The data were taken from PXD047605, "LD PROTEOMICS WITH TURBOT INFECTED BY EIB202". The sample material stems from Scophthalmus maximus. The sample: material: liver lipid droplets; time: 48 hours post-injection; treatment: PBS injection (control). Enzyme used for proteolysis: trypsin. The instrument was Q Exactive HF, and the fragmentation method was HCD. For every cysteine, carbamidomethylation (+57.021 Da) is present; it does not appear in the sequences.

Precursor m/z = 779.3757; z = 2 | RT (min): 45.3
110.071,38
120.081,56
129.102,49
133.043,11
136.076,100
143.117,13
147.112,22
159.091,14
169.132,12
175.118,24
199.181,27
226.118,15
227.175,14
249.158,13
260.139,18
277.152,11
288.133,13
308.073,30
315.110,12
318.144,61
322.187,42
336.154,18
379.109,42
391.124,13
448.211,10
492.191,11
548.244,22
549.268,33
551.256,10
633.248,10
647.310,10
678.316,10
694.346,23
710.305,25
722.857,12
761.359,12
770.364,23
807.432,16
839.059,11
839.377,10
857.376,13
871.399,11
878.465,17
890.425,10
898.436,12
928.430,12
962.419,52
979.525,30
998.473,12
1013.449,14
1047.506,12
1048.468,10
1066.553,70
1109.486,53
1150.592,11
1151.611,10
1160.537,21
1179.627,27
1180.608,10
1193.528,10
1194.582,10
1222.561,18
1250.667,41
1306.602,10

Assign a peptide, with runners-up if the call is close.
CM(ox)ALSTAIFVGESR, 99%

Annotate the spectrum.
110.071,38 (?)
120.081,56 (imm. F)
129.102,49 (?)
133.043,11 (a_1)
136.076,100 (?)
143.117,13 (?)
147.112,22 (?)
159.091,14 (?)
169.132,12 (?)
175.118,24 (y_1)
199.181,27 (?)
226.118,15 (?)
227.175,14 (?)
249.158,13 (?)
260.139,18 (?)
277.152,11 (?)
288.133,13 (?)
308.073,30 (b_2)
315.110,12 (b_3-CH4SO)
318.144,61 (?)
322.187,42 (?)
336.154,18 (?)
379.109,42 (b_3)
391.124,13 (?)
448.211,10 (y_4)
492.191,11 (b_4)
548.244,22 (?)
549.268,33 (?)
551.256,10 (?)
633.248,10 (?)
647.310,10 (?)
678.316,10 (?)
694.346,23 (y_6)
710.305,25 (?)
722.857,12 (?)
761.359,12 (?)
770.364,23 (precursor-H2O++)
807.432,16 (y_7)
839.059,11 (?)
839.377,10 (?)
857.376,13 (?)
871.399,11 (?)
878.465,17 (y_8)
890.425,10 (?)
898.436,12 (?)
928.430,12 (?)
962.419,52 (?)
979.525,30 (y_9)
998.473,12 (?)
1013.449,14 (?)
1047.506,12 (?)
1048.468,10 (?)
1066.553,70 (y_10)
1109.486,53 (?)
1150.592,11 (?)
1151.611,10 (?)
1160.537,21 (?)
1179.627,27 (y_11)
1180.608,10 (?)
1193.528,10 (?)
1194.582,10 (?)
1222.561,18 (?)
1250.667,41 (y_12)
1306.602,10 (?)

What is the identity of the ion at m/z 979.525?
The m/z 979.525 peak is y_9, meaning the last 9 residues (TAIFVGESR), charge 1+.

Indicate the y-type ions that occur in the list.
y1, y4, y6, y7, y8, y9, y10, y11 and y12.

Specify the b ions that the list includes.
b2, b3 and b4.